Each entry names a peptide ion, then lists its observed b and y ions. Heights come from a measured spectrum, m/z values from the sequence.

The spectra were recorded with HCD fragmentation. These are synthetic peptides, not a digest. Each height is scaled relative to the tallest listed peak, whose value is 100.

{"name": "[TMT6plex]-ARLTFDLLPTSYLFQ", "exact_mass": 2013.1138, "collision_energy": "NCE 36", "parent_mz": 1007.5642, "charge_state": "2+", "peaks": [[147.076,76.5,"y(1)"],[294.145,75.5,"y(2)"],[523.813,27.6,"b(7)²⁺"],[580.355,71.4,"b(8)²⁺"],[628.882,19.4,"b(9)²⁺"],[679.406,30.6,"b(10)²⁺"],[722.922,100.0,"b(11)²⁺"],[804.453,59.2,"b(12)²⁺"],[860.995,33.7,"b(13)²⁺"],[933.536,99.0,"b(6)"],[934.530,33.7,"b(14)²⁺"],[1046.620,21.4,"b(7)"],[1159.704,73.5,"b(8)"],[1607.899,15.3,"b(12)"]]}

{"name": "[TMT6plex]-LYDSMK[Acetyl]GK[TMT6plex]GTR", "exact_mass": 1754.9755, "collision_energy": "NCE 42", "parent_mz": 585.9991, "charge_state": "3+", "peaks": [[175.119,68.0,"y(1)"],[333.188,11.0,"y(3)"],[343.254,60.0,"b(1)"],[374.237,8.0,"y(5)²⁺"],[459.290,11.0,"y(6)²⁺"],[506.318,25.0,"b(2)"],[524.810,4.0,"y(7)²⁺"],[568.326,94.0,"y(8)²⁺"],[621.345,100.0,"b(3)"],[625.840,9.0,"y(9)²⁺"],[707.372,39.0,"y(10)²⁺"],[708.377,53.0,"b(4)"],[712.405,7.0,"b(8)²⁺"],[747.467,15.0,"y(5)"],[791.439,18.0,"b(10)²⁺"],[839.417,11.0,"b(5)"],[917.573,4.0,"y(6)"],[1009.523,6.0,"b(6)"],[1048.614,4.0,"y(7)"],[1250.672,7.0,"y(9)"]]}

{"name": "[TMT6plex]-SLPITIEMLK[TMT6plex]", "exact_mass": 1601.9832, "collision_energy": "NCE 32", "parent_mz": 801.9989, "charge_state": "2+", "peaks": [[317.202,50.0,"b(1)"],[376.276,40.0,"y(1)"],[430.286,100.0,"b(2)"],[489.360,20.0,"y(2)"],[620.400,20.0,"y(3)"],[640.423,20.0,"b(4)"],[741.471,10.0,"b(5)"],[749.443,30.0,"y(4)"],[854.555,10.0,"b(6)"],[862.527,10.0,"y(5)"],[963.575,20.0,"y(6)"],[983.597,10.0,"b(7)"],[1173.711,90.0,"y(8)"],[1227.722,10.0,"b(9)"]]}

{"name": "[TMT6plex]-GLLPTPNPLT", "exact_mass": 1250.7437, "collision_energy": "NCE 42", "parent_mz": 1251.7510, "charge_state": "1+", "peaks": [[233.150,2.0,"y(2)"],[287.192,45.0,"b(1)"],[330.202,9.0,"y(3)"],[400.276,100.0,"b(2)"],[444.245,1.0,"y(4)"],[513.360,61.0,"b(3)"],[541.298,1.0,"y(5)"],[610.413,4.0,"b(4)"],[711.460,6.0,"b(5)"],[922.556,2.0,"b(7)"]]}

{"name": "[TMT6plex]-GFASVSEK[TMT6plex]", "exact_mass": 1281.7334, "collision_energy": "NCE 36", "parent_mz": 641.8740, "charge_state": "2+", "peaks": [[287.192,29.0,"b(1)"],[376.276,62.0,"y(1)"],[434.260,46.0,"b(2)"],[505.297,47.0,"b(3)"],[592.329,100.0,"b(4)"],[691.419,59.0,"y(4)"],[778.451,64.0,"y(5)"],[849.488,33.0,"y(6)"],[907.472,38.0,"b(7)"],[996.556,22.0,"y(7)"]]}

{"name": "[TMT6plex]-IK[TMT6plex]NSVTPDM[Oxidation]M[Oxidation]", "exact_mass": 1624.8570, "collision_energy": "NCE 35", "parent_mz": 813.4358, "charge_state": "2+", "peaks": [[166.053,6.0,"y(1)"],[313.089,17.0,"y(2)"],[343.254,6.0,"b(1)"],[428.116,6.0,"y(3)"],[500.831,34.0,"b(5)²⁺"],[525.168,42.0,"y(4)"],[551.355,86.0,"b(6)²⁺"],[599.882,3.0,"b(7)²⁺"],[626.216,7.0,"y(5)"],[657.395,100.0,"b(8)²⁺"],[700.512,6.0,"b(2)"],[730.913,10.0,"b(9)²⁺"],[814.555,9.0,"b(3)"],[901.587,16.0,"b(4)"],[1000.656,33.0,"b(5)"],[1101.703,51.0,"b(6)"],[1313.783,4.0,"b(8)"]]}

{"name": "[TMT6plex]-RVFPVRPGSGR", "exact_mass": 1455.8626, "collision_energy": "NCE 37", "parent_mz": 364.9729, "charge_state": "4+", "peaks": [[175.119,24.0,"y(1)"],[193.639,25.0,"b(1)²⁺"],[232.140,5.0,"y(2)"],[237.127,11.0,"y(5)²⁺"],[243.174,8.0,"b(2)²⁺"],[275.828,3.0,"y(8)³⁺"],[315.178,6.0,"y(6)²⁺"],[316.708,56.0,"b(3)²⁺"],[319.172,13.0,"y(3)"],[328.882,3.0,"b(6)³⁺"],[364.712,15.0,"y(7)²⁺"],[365.234,41.0,"b(4)²⁺"],[376.194,40.0,"y(4)"],[386.271,5.0,"b(1)"],[413.238,75.0,"y(8)²⁺"],[414.768,12.0,"b(5)²⁺"],[428.258,2.0,"b(10)³⁺"],[473.247,100.0,"y(5)"],[485.340,2.0,"b(2)"],[486.772,17.0,"y(9)²⁺"],[536.307,12.0,"y(10)²⁺"],[632.408,6.0,"b(3)"],[729.461,3.0,"b(4)"],[828.529,3.0,"b(5)"]]}

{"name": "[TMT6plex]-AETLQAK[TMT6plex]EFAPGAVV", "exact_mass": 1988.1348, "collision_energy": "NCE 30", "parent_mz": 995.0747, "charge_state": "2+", "peaks": [[217.155,1.0,"y(2)"],[301.207,5.0,"b(1)"],[430.250,8.0,"b(2)"],[442.266,34.0,"y(5)"],[513.303,5.0,"y(6)"],[531.298,6.0,"b(3)"],[600.871,7.0,"b(7)²⁺"],[644.382,6.0,"b(4)"],[665.393,17.0,"b(8)²⁺"],[738.927,35.0,"b(9)²⁺"],[772.440,7.0,"b(5)"],[774.445,100.0,"b(10)²⁺"],[822.972,4.0,"b(11)²⁺"],[843.477,4.0,"b(6)"],[851.482,16.0,"b(12)²⁺"],[887.001,46.0,"b(13)²⁺"],[936.535,41.0,"b(14)²⁺"],[1146.672,2.0,"y(9)"],[1200.735,2.0,"b(7)"],[1217.709,3.0,"y(10)"],[1329.778,3.0,"b(8)"],[1345.768,2.0,"y(11)"],[1476.846,5.0,"b(9)"],[1547.883,12.0,"b(10)"],[1559.899,1.0,"y(13)"]]}

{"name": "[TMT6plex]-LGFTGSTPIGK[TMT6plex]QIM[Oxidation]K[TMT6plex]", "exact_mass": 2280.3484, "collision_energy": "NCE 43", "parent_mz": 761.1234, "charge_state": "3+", "peaks": [[343.254,100.0,"b(1)"],[376.276,73.0,"y(1)"],[400.276,89.0,"b(2)"],[523.311,5.0,"y(2)"],[547.344,52.0,"b(3)"],[636.395,2.0,"y(3)"],[648.392,25.0,"b(4)"],[694.939,1.0,"y(8)²⁺"],[705.413,25.0,"b(5)"],[745.462,13.0,"y(9)²⁺"],[759.458,21.0,"b(11)²⁺"],[764.454,20.0,"y(4)"],[792.445,35.0,"b(6)"],[823.488,18.0,"b(12)²⁺"],[880.030,5.0,"b(13)²⁺"],[893.493,37.0,"b(7)"],[990.546,2.0,"b(8)"],[1103.630,8.0,"b(9)"],[1160.651,4.0,"b(10)"]]}

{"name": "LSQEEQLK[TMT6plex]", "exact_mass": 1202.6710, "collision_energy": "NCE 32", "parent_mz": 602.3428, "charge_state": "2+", "peaks": [[201.123,7.0,"b(2)"],[329.182,8.0,"b(3)"],[376.276,100.0,"y(1)"],[458.225,10.0,"b(4)"],[489.360,69.0,"y(2)"],[502.285,6.0,"y(6)²⁺"],[545.801,6.0,"y(7)²⁺"],[587.267,6.0,"b(5)"],[617.418,61.0,"y(3)"],[715.326,7.0,"b(6)"],[746.461,59.0,"y(4)"],[828.410,3.0,"b(7)"],[875.504,50.0,"y(5)"],[1003.562,5.0,"y(6)"],[1090.594,3.0,"y(7)"]]}